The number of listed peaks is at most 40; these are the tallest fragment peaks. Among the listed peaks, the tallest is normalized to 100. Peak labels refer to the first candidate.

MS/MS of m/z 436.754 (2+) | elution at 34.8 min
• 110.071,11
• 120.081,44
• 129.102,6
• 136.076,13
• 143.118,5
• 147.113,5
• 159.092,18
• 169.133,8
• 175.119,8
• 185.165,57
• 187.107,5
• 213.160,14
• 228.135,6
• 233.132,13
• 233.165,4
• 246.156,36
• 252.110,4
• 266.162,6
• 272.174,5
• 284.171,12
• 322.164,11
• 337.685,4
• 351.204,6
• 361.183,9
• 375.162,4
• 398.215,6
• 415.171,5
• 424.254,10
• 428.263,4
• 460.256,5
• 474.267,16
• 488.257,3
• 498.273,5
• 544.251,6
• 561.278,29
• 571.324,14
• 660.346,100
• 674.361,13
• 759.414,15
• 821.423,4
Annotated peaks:
y1: 175.119
y2: 246.156
y3: 361.183
y4: 474.267
y5: 660.346
y6: 759.414
b2: 213.160
y5-NH3^2: 322.164
a2: 185.165
imm W: 159.092
Peptide candidates:
1. IVWIDAR - 99%
Elemental formula: C41H65N11O10; Matched intensity: 52%; Bonds covered: 6 of 6; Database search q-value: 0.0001
Another precursor seems to contribute: M(ox)IGGLFIYNHK/3 at m/z 436.90, with y1 147.113, y2 284.171, y3 398.215, b5 488.257, y4 561.278, y5 674.361

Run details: Sample source (organism): Scophthalmus maximus. Experimental condition: material: liver lipid droplets; time: 48 hours post-injection; treatment: PBS injection (control). Digestion was done with trypsin. How were the spectra acquired? On Q Exactive HF, using HCD.